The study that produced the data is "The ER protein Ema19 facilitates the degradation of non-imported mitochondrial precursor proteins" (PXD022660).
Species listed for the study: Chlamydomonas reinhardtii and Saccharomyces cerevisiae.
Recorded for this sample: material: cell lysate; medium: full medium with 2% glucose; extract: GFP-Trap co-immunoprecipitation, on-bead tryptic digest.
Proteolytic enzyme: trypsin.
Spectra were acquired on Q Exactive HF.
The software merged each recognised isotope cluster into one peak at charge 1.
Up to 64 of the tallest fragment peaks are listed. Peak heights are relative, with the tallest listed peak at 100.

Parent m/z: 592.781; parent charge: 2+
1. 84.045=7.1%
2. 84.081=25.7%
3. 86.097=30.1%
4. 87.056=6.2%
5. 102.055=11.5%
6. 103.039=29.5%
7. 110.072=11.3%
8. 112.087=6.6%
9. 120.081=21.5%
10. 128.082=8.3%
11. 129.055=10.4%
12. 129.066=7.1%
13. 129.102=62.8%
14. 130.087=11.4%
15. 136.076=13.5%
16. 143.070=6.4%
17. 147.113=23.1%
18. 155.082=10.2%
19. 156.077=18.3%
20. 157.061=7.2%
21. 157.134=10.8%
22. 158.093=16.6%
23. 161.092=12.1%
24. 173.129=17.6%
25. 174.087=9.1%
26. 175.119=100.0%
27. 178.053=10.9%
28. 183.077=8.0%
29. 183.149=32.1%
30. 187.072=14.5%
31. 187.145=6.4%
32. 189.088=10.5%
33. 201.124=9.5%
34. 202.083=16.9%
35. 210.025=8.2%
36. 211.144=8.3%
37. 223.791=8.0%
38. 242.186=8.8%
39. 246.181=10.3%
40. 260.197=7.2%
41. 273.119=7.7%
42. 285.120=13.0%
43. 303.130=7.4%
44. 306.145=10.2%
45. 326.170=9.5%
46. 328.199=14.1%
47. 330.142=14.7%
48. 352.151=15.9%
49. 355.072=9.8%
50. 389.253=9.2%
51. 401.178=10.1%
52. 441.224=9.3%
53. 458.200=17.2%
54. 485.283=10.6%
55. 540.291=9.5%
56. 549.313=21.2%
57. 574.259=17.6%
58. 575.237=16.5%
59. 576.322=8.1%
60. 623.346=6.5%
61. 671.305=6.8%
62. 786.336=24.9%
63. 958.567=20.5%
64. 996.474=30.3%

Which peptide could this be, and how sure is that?
1) TSPIDNVSNTH [near certain]

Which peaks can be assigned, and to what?
Imm-L/I	86.097
Imm-N	87.056
Imm-H	110.072
y1	156.077
a2	161.092
b2	189.088
y4	458.200
y6	671.305
y7	786.336
y9	996.474